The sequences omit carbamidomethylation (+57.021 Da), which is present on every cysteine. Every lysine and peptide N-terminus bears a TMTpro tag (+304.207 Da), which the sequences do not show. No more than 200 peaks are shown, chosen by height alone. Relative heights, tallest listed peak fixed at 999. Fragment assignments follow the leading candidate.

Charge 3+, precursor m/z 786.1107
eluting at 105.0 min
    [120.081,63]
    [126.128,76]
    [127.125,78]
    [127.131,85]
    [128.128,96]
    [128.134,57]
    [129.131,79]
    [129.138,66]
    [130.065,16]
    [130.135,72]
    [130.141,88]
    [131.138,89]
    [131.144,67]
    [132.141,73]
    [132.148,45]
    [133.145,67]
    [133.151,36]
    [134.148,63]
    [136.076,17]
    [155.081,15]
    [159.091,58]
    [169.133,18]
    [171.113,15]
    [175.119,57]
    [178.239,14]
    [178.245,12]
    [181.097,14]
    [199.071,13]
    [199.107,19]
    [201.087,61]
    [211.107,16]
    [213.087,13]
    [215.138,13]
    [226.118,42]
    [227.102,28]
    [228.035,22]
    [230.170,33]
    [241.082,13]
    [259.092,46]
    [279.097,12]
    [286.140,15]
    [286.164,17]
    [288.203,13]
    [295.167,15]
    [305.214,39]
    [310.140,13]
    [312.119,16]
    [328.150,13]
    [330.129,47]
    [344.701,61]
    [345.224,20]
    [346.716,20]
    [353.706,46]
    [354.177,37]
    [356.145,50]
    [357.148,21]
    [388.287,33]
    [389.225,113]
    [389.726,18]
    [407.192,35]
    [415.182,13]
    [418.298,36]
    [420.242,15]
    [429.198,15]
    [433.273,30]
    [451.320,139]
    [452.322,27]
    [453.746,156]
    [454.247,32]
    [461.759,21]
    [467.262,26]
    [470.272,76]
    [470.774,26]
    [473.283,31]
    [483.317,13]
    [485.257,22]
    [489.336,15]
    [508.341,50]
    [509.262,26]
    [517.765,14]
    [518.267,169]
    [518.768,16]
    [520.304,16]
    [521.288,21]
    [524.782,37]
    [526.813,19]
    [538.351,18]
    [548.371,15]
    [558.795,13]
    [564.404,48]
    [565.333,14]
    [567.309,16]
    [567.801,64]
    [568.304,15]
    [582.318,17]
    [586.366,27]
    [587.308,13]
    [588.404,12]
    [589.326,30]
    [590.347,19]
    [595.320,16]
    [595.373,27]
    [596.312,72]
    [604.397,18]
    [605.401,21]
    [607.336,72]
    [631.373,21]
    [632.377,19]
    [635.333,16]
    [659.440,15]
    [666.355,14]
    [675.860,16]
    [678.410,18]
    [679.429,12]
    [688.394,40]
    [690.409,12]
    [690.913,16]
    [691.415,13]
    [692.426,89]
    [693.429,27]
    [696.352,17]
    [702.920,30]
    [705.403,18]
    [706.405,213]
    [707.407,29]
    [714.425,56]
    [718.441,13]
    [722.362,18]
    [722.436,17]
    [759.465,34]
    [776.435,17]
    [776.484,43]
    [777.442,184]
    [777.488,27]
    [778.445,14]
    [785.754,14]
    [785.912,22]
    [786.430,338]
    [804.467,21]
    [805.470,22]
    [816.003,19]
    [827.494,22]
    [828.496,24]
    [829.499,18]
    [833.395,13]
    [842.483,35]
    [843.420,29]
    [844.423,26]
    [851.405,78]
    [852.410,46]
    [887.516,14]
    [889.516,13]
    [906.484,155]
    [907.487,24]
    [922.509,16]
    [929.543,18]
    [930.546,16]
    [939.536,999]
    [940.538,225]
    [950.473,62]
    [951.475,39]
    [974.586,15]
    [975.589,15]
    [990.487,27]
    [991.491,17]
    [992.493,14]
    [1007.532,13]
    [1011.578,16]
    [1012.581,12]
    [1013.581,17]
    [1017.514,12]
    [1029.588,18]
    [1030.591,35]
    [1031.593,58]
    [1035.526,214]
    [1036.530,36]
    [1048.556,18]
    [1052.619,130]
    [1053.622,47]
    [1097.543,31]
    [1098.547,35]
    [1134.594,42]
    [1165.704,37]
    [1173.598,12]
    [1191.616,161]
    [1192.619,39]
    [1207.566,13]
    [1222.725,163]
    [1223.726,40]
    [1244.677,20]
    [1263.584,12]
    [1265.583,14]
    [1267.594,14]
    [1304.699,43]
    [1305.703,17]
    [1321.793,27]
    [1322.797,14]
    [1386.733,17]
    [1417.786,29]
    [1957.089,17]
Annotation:
  175.119 y(1) +R
  345.224 y(3) +AV
  473.283 y(4) +Q
  586.366 y(5) +I
  714.425 y(6) +Q
  842.483 y(7) +Q
  939.536 y(8) +P
  470.272 y(8)(2+)
  1052.619 y(9) +L
  526.813 y(9)(2+)
  1165.704 y(10) +L
  1222.725 y(11) +G
  1321.793 y(12) +V
  433.273 b(1) +Q
  520.304 b(2) +S
  607.336 b(3) +S
  706.405 b(4) +V
  777.442 b(5) +A
  906.484 b(6) +E
  1035.526 b(7) +E
  1134.594 b(8) +V
  1191.616 b(9) +G
  1304.699 b(10) +L
  1417.786 b(11) +L
  922.509 y(8)-17
  461.759 y(8)-17(2+)
  589.326 b(3)-18
  688.394 b(4)-18
  1017.514 b(7)-18
  1173.598 b(9)-18
  678.410 a(4)
  1007.532 a(7)
  171.113 internal VA
  201.087 internal AE
  226.118 internal PQ
  241.082 internal EE-18
  259.092 internal EE
  286.140 internal EVG
  312.119 internal AEE-18
  330.129 internal AEE
  354.177 internal PQQ
  415.182 internal EEVG
  429.198 internal VAEE
  467.262 internal LPQQ
  595.320 internal PQQIQ
  666.355 internal PQQIQA
  305.214 whole tag
  126.128 reporter
  127.125 reporter
  127.131 reporter
  128.128 reporter
  128.134 reporter
  129.131 reporter
  129.138 reporter
  130.135 reporter
  130.141 reporter
  131.138 reporter
  131.144 reporter
  132.141 reporter
  132.148 reporter
  133.145 reporter
  133.151 reporter
  134.148 reporter
  470.774 y(8)(2+) iso1
  707.407 b(4) iso1
  778.445 b(5) iso1
  907.487 b(6) iso1
  940.538 y(8) iso1
  1036.530 b(7) iso1
  1053.622 y(9) iso1
  1192.619 b(9) iso1
  1223.726 y(11) iso1
  1305.703 b(10) iso1
  1322.797 y(12) iso1
Best candidate: QSSVAEEVGLLPQQIQAVR (prob. 0.99)
Formula: C96[13C]7H175N27[15N]2O33
Precursor mass error: +0.9 ppm
Explained intensity: 57%
Bonds covered: 17 of 18
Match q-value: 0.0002
Source protein: SUN domain-containing protein 2 (SUN2, Q9UH99)
Position in protein: 432-450
Observed mass: 2355.310 Da

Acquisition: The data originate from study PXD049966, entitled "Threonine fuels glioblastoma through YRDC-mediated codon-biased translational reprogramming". The sample under study is from Homo sapiens. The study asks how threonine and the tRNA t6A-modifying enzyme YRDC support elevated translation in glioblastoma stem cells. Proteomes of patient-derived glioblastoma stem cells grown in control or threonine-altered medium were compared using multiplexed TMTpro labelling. The sample: strain: GSC456; material: glioblastoma stem cells; health: glioblastoma; fraction: 04. The protease here was trypsin. Spectra from Orbitrap Fusion Lumos, fragmentation method HCD.